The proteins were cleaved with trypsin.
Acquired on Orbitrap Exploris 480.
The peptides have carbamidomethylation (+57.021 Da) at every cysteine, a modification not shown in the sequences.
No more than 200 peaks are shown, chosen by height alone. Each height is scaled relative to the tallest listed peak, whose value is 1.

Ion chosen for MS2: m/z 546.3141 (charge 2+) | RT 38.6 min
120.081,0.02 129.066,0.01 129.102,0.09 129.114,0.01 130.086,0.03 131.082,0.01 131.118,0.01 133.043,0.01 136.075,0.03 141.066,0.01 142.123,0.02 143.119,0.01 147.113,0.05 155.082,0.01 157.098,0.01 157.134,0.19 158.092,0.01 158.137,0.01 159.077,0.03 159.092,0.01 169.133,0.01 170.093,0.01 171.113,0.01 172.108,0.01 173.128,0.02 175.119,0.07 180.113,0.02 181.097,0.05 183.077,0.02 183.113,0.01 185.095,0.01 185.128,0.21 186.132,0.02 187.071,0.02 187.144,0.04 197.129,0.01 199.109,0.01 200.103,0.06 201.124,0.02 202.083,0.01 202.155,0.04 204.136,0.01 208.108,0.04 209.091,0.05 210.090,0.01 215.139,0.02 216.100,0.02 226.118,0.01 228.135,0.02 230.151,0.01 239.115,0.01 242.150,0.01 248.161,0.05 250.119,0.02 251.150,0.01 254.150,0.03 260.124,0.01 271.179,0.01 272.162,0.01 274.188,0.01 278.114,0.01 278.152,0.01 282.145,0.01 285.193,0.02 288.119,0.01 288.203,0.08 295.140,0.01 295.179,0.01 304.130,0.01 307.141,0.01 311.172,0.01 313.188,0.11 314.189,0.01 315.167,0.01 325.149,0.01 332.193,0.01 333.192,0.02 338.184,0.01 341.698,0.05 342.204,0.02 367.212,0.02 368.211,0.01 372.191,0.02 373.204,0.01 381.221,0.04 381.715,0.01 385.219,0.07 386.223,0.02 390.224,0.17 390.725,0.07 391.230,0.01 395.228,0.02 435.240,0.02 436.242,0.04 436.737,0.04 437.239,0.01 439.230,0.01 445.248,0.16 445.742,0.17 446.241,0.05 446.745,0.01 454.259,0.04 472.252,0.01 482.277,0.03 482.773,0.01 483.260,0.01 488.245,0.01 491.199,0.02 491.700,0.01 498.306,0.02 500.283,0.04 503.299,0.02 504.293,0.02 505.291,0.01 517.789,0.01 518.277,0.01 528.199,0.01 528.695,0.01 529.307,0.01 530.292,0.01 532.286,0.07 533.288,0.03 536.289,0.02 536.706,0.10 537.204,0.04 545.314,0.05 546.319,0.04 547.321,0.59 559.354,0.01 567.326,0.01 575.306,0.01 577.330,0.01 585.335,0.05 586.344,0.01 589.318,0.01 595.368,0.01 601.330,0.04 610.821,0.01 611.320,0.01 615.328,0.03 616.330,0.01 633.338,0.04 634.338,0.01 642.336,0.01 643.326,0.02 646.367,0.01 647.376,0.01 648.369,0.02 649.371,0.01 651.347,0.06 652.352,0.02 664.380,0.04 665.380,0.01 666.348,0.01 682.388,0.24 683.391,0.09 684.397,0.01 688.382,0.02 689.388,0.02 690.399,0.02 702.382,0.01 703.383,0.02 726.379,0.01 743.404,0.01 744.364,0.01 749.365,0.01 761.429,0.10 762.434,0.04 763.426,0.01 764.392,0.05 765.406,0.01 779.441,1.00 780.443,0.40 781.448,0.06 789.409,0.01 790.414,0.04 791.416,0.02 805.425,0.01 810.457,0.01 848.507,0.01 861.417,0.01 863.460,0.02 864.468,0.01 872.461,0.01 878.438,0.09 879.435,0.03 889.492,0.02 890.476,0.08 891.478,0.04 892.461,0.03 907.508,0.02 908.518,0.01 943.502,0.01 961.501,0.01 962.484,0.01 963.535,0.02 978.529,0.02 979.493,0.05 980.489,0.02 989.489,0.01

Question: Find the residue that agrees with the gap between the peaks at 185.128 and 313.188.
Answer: Observed 128.060, residue mass 128.059, matched to glutamine (Q).

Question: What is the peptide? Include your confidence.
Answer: LAQPPSLHTK
ID confidence: 99%
Competing matches: n/a

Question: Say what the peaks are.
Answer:
147.113  y1
248.161  y2
385.219  y3
498.306  y4
585.335  y5
682.388  y6
341.698  y6++
779.441  y7
390.224  y7++
907.508  y8
978.529  y9
185.128  b2
313.188  b3
129.102  y1-H2O
130.086  y1-NH3
230.151  y2-H2O
367.212  y3-H2O
567.326  y5-H2O
664.380  y6-H2O
761.429  y7-H2O
381.221  y7-H2O++
381.715  y7-NH3++
889.492  y8-H2O
890.476  y8-NH3
445.248  y8-H2O++
445.742  y8-NH3++
961.501  y9-NH3
295.179  b3-H2O
157.134  a2
285.193  a3
172.108  AQ-CO internal
173.128  SL-CO internal
183.113  SL-H2O internal
200.103  AQ internal
201.124  SL internal
226.118  QP internal
239.115  HT internal
251.150  LH internal
282.145  PPS internal
338.184  SLH internal
395.228  PPSL internal
439.230  SLHT internal
532.286  PPSLH internal
633.338  PPSLHT internal
158.137  a2 13C
186.132  b2 13C
314.189  b3 13C
386.223  y3 13C
390.725  y7++ 13C
391.230  y7++ 13C2
446.241  y8-NH3++ 13C
446.745  y8-NH3++ 13C2
533.288  PPSLH internal 13C
634.338  PPSLHT internal 13C
665.380  y6-H2O 13C
683.391  y6 13C
684.397  y6 13C2
762.434  y7-H2O 13C
780.443  y7 13C
781.448  y7 13C2
891.478  y8-NH3 13C
908.518  y8 13C

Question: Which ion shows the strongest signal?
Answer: m/z 779.441 represents y7, namely the last 7 residues (PPSLHTK), charge 1+.